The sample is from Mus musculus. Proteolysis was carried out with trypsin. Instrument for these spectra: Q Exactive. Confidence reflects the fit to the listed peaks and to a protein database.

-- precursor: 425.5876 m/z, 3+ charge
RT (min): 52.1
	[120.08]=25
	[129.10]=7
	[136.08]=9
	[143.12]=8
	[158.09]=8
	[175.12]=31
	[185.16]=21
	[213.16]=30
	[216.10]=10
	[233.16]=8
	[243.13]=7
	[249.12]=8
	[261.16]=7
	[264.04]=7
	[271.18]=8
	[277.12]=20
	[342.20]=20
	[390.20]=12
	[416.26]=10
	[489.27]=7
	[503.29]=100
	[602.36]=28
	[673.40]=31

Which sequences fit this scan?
{"VLEFIAVSQLR": "99%"}

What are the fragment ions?
120.08: Imm-F
158.09: y1-NH3
175.12: y1
185.16: a2
213.16: b2
216.10: int. SQ
233.16: int. FI-CO
243.13: int. LE
249.12: int. EF-CO
261.16: int. FI
271.18: y2-NH3
277.12: int. EF
342.20: b3
390.20: int. LEF
416.26: y3
489.27: b4
503.29: y4
602.36: b5
673.40: b6

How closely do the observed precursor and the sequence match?
The theoretical m/z is 425.5871, which gives an error of +1.2 ppm.

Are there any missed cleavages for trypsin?
None.